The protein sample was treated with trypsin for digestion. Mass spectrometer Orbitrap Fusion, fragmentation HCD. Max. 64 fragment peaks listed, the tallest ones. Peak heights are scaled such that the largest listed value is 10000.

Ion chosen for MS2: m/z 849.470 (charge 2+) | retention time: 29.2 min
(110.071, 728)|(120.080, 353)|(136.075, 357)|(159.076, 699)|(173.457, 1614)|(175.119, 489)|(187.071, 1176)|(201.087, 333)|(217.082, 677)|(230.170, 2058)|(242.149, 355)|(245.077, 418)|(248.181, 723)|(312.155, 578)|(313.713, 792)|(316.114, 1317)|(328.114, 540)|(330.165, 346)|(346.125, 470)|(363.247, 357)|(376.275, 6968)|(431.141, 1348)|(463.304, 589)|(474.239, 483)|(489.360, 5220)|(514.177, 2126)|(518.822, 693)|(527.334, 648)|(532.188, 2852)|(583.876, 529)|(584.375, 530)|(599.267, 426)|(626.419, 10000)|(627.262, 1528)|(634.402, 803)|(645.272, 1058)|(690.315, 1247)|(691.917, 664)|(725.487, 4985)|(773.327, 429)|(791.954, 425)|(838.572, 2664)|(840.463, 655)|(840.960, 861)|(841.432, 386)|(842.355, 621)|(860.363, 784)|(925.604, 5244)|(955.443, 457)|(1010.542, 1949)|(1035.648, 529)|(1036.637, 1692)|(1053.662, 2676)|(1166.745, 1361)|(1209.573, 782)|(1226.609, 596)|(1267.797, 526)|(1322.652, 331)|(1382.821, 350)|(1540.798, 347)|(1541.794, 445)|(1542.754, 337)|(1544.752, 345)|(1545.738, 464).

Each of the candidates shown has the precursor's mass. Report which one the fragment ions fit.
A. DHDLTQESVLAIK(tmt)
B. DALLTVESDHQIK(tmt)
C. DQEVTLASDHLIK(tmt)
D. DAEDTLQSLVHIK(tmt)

Final answer: D, DAEDTLQSLVHIK(tmt). In terms of matched b and y ions, the counts are 5 for A, 6 for B, 5 for C and 25 for D.

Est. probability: 0.99
Ion assignments:
ion	m/z
imm. H	110.071
a2	159.076
b2	187.071
internal AE	201.087
internal DT	217.082
whole tag	230.170
internal LQ	242.149
internal ED	245.077
internal DTL-18	312.155
b3	316.114
internal EDT-18	328.114
internal DTL	330.165
internal EDT	346.125
y1	376.275
b4	431.141
y6^2+	463.304
y2	489.360
b5-18	514.177
y7-17^2+	518.822
y7^2+	527.334
b5	532.188
y8^2+	583.876
y8^2+ M+1	584.375
y3	626.419
b6-18	627.262
y9^2+	634.402
b6	645.272
y10^2+	691.917
y4	725.487
b7	773.327
y12^2+	791.954
y5	838.572
precursor-18^2+	840.463
precursor-17^2+	840.960
b8-18	842.355
b8	860.363
y6	925.604
b9-18	955.443
y7-18	1035.648
y7-17	1036.637
y7	1053.662
y8	1166.745
b11	1209.573
y9	1267.797
b12	1322.652
y10	1382.821